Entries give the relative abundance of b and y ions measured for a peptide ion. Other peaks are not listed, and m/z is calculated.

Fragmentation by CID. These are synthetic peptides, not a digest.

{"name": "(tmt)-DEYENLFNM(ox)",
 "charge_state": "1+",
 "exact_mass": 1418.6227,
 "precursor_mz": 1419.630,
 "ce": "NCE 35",
 "x": [474.240, 637.303, 766.346, 783.334, 880.389, 946.398, 993.473, 1075.440, 1140.541, 1254.584],
 "I": [80, 110, 340, 20, 530, 10, 950, 20, 1000, 890],
 "label": ["b2", "b3", "b4", "y6", "b5", "y7", "b6", "y8", "b7", "b8"]}

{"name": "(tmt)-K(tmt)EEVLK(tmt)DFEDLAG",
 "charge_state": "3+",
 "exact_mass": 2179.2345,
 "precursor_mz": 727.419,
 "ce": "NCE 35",
 "x": [358.739, 423.260, 472.794, 529.337, 707.965, 765.479, 839.013, 903.534, 961.048, 1017.590],
 "I": [250, 375, 375, 125, 250, 1000, 125, 375, 875, 375],
 "label": ["b2^2", "b3^2", "b4^2", "b5^2", "b6^2", "b7^2", "b8^2", "b9^2", "b10^2", "b11^2"]}

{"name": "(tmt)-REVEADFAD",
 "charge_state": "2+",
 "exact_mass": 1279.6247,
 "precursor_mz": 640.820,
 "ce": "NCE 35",
 "x": [372.216, 407.735, 465.248, 515.314, 538.782, 574.301, 614.382, 743.425, 814.462, 929.489, 1076.557],
 "I": [40, 20, 1000, 20, 270, 370, 20, 20, 10, 40, 20],
 "label": ["b4^2", "b5^2", "b6^2", "b2", "b7^2", "b8^2", "b3", "b4", "b5", "b6", "b7"]}

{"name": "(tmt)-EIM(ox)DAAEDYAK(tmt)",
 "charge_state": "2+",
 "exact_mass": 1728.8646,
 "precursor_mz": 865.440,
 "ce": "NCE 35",
 "x": [359.213, 376.276, 447.313, 472.297, 556.277, 610.376, 619.332, 725.403, 734.359, 805.396, 854.446, 876.433, 925.483, 996.520, 1005.476, 1111.547, 1120.503, 1258.582, 1283.566, 1354.603, 1371.666],
 "I": [160, 170, 90, 140, 10, 1000, 40, 200, 460, 90, 70, 50, 150, 850, 90, 110, 480, 70, 50, 70, 60],
 "label": ["b1", "y1", "y2", "b2", "y8^2", "y3", "b3", "y4", "b4", "b5", "y5", "b6", "y6", "y7", "b7", "y8", "b8", "y9", "b9", "b10", "y10"]}

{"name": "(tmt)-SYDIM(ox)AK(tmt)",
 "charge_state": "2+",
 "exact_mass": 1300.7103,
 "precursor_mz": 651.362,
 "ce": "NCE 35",
 "x": [317.202, 376.276, 447.313, 480.266, 493.265, 594.348, 595.292, 707.432, 708.377, 822.459, 855.412, 926.449, 985.523],
 "I": [50, 100, 100, 80, 10, 150, 1000, 450, 250, 50, 60, 40, 50],
 "label": ["b1", "y1", "y2", "b2", "y6^2", "y3", "b3", "y4", "b4", "y5", "b5", "b6", "y6"]}

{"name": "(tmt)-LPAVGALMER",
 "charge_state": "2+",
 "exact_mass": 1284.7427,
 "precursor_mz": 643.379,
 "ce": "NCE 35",
 "x": [343.254, 472.255, 511.344, 548.286, 610.413, 619.323, 667.434, 676.345, 738.471, 775.413, 846.450, 851.555, 943.503, 982.596, 1111.638],
 "I": [390, 20, 30, 10, 50, 20, 20, 60, 70, 30, 20, 60, 1000, 30, 80],
 "label": ["b1", "y9^2", "b3", "y4", "b4", "y5", "b5", "y6", "b6", "y7", "y8", "b7", "y9", "b8", "b9"]}

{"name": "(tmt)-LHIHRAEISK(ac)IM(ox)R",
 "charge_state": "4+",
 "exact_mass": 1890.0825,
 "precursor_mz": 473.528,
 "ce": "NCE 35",
 "x": [175.119, 218.123, 231.464, 240.660, 244.157, 269.158, 296.191, 297.202, 303.176, 312.172, 319.870, 322.154, 335.851, 343.254, 346.692, 362.884, 365.732, 400.579, 403.234, 429.589, 433.571, 435.238, 443.782, 467.755, 479.301, 480.313, 486.291, 503.273, 516.952, 523.986, 543.822, 572.998, 581.324, 593.397, 600.364, 605.344, 643.880, 649.854, 692.376, 706.396, 728.933, 730.456, 785.475, 805.460],
 "I": [90, 40, 70, 110, 10, 10, 30, 50, 90, 10, 20, 190, 10, 120, 140, 470, 20, 340, 80, 510, 320, 530, 90, 20, 50, 1000, 160, 20, 20, 60, 320, 60, 170, 100, 280, 150, 700, 880, 150, 140, 400, 100, 30, 20],
 "label": ["y1", "y3^2", "y5^3", "b2^2", "b4^3", "y6^3", "b5^3", "b3^2", "y4^2", "y7^3", "b6^3", "y2", "y8^3", "b1", "y5^2", "b7^3", "b4^2", "b8^3", "y6^2", "b9^3", "y10^3", "y3", "b5^2", "y7^2", "b6^2", "b2", "b10^3", "y8^2", "y12^3", "b11^3", "b7^2", "b12^3", "y9^2", "b3", "b8^2", "y4", "b9^2", "y10^2", "y5", "y11^2", "b10^2", "b4", "b11^2", "y6"]}

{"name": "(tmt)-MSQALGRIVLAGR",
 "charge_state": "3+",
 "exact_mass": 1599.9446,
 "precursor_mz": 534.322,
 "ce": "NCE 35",
 "x": [175.119, 232.140, 303.178, 361.211, 392.761, 416.262, 421.272, 448.243, 477.814, 487.276, 513.333, 515.330, 543.818, 576.301, 577.362, 593.352, 620.878, 628.414, 647.338, 649.894, 685.413, 713.924, 760.422, 817.444, 1185.698],
 "I": [100, 20, 90, 70, 40, 260, 60, 180, 80, 780, 180, 600, 120, 220, 130, 500, 410, 600, 460, 670, 640, 1000, 160, 70, 20],
 "label": ["y1", "y2", "y3", "b1", "y7^2", "y4", "y8^2", "b2", "y9^2", "b7^2", "y10^2", "y5", "b8^2", "b3", "y11^2", "b9^2", "y12^2", "y6", "b4", "b10^2", "b11^2", "b12^2", "b5", "b6", "b9"]}

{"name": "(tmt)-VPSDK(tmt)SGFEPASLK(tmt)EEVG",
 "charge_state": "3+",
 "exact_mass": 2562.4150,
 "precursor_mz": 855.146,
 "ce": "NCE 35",
 "x": [329.239, 493.308, 536.824, 565.335, 579.832, 628.350, 638.869, 703.390, 717.888, 751.916, 787.435, 789.914, 790.451, 830.951, 887.493, 903.535, 968.543, 985.608, 990.567, 1026.057, 1061.604, 1069.573, 1118.099, 1130.643, 1158.657, 1195.165, 1287.699, 1405.773, 1491.789],
 "I": [110, 20, 10, 30, 20, 170, 100, 320, 30, 30, 120, 30, 100, 1000, 30, 30, 400, 20, 70, 30, 20, 20, 790, 10, 250, 40, 20, 30, 10],
 "label": ["b1", "b5^2", "b6^2", "b7^2", "y9^2", "b4", "b8^2", "b9^2", "y11^2", "b10^2", "b11^2", "y13^2", "y5", "b12^2", "b13^2", "y6", "y14^2", "b5", "y7", "y15^2", "y8", "y16^2", "y17^2", "b15^2", "y9", "b16^2", "y10", "b9", "y12"]}

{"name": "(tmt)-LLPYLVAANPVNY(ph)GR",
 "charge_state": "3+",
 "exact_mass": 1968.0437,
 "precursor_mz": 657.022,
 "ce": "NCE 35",
 "x": [232.140, 343.254, 344.644, 393.171, 450.192, 456.338, 475.170, 485.711, 521.229, 553.391, 570.763, 589.213, 627.306, 688.281, 708.837, 716.454, 757.364, 785.334, 829.539, 899.377, 928.607, 970.414, 999.644, 1041.451, 1070.681, 1140.520, 1184.724],
 "I": [13, 62, 100, 300, 263, 150, 188, 350, 313, 62, 263, 375, 325, 100, 38, 288, 113, 1000, 450, 625, 300, 188, 125, 113, 138, 100, 88],
 "label": ["y2", "b1", "y5^2", "y6^2", "y7^2", "b2", "y3", "y8^2", "y9^2", "b3", "y10^2", "y4", "y11^2", "y5", "y12^2", "b4", "y13^2", "y6", "b5", "y7", "b6", "y8", "b7", "y9", "b8", "y10", "b9"]}

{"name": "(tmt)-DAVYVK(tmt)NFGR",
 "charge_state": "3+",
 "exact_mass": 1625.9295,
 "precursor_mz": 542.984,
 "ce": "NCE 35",
 "x": [175.119, 232.140, 345.197, 379.209, 416.234, 425.758, 475.293, 493.252, 515.303, 556.824, 567.850, 606.359, 624.871, 641.877, 678.366, 698.405, 726.916, 777.434, 850.510, 949.578, 1112.641],
 "I": [128, 43, 255, 85, 128, 43, 106, 85, 383, 170, 596, 170, 617, 1000, 255, 426, 894, 64, 43, 21, 43],
 "label": ["y1", "y2", "b1", "y3", "b2", "y5^2", "y6^2", "y4", "b3", "y7^2", "b6^2", "y8^2", "b7^2", "y9^2", "b4", "b8^2", "b9^2", "b5", "y5", "y6", "y7"]}